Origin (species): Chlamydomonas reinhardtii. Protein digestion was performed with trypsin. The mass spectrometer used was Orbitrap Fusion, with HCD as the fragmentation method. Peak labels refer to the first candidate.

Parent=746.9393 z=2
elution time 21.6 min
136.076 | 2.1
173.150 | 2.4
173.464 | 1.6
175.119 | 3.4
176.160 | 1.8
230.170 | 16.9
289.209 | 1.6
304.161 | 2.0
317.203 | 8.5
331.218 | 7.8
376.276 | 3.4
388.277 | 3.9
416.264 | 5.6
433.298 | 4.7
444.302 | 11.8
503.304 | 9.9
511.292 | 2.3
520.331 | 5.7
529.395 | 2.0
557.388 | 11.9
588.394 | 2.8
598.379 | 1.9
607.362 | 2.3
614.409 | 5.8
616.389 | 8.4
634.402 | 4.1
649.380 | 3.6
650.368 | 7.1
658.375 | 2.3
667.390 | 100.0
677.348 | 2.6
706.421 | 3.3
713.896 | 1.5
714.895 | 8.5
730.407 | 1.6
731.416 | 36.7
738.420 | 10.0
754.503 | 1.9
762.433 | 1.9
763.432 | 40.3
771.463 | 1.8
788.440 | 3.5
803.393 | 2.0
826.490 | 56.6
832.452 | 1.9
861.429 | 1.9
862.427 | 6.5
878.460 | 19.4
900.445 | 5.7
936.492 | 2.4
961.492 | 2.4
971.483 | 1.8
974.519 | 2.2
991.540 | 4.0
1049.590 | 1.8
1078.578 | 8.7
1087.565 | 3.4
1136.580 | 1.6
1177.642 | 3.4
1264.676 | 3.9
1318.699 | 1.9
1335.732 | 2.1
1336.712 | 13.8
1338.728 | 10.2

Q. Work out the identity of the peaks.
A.
175.119,y1
416.264,y3
667.390,y6
936.492,y9
331.218,b1
444.302,b2
557.388,b3
614.409,b4
826.490,b6
650.368,y6-NH3
529.395,a3
738.420,parent-NH3²⁺
230.170,intact tag

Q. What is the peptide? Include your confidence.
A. [+229.1629]-TIIGPDPPGLQR
Confidence: 99%

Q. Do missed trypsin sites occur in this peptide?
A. Zero.

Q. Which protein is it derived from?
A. Uncharacterized protein (CHLRE_10g421300v5, A0A2K3D970), residues 219 to 230.

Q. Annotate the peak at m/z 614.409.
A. At m/z 614.409 the ion is b4, which denotes the first 4 residues (TIIG), charge 1+.